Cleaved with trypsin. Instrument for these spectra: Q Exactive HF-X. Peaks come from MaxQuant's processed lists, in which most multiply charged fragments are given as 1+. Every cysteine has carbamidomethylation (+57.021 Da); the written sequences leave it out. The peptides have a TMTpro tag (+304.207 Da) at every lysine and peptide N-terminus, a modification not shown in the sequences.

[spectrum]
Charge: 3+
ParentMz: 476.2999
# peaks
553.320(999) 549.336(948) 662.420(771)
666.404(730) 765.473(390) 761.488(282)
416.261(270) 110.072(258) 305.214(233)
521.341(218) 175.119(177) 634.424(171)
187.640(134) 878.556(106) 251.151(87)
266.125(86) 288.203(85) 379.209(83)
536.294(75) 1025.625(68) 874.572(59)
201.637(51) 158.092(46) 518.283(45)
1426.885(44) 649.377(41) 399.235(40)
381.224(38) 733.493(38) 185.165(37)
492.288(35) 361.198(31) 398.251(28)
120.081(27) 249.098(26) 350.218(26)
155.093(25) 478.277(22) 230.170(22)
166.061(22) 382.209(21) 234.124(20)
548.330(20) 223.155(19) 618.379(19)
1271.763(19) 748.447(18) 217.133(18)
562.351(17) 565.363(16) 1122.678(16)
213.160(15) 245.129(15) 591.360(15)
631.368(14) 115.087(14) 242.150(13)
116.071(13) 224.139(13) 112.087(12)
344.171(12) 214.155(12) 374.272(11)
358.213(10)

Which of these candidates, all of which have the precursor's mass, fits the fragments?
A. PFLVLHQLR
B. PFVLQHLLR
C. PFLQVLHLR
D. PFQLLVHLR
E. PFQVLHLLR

The answer is A. Matched b and y ions stand at 12 for A, 7 for B, 7 for C, 5 for D and 5 for E.

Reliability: very high, 99%
Matched peaks: Imm-H = 110.072, Imm-R-NH3 = 112.087, Imm-F = 120.081, y1-NH3 = 158.092, y1 = 175.119, internal LV-CO = 185.165, internal LV = 213.160, internal QL-CO = 214.155, internal LH-CO = 223.155, internal QL = 242.150, internal LH = 251.151, internal HQ = 266.125, y2 = 288.203, tag ion = 305.214, internal VLH = 350.218, a1 = 374.272, internal LHQ = 379.209, y3-H2O = 398.251, y3-NH3 = 399.235, y3 = 416.261, internal VLHQ = 478.277, internal LHQL = 492.288, a2 = 521.341, y4-NH3 = 536.294, b2 = 549.336, y4 = 553.320, b8-NH3 2+ = 618.379, a3 = 634.424, y5-NH3 = 649.377, b3 = 662.420, y5 = 666.404, a4 = 733.493, y6-NH3 = 748.447, b4 = 761.488, y6 = 765.473, b5 = 874.572, y7 = 878.556, y8 = 1025.625, precursor = 1426.885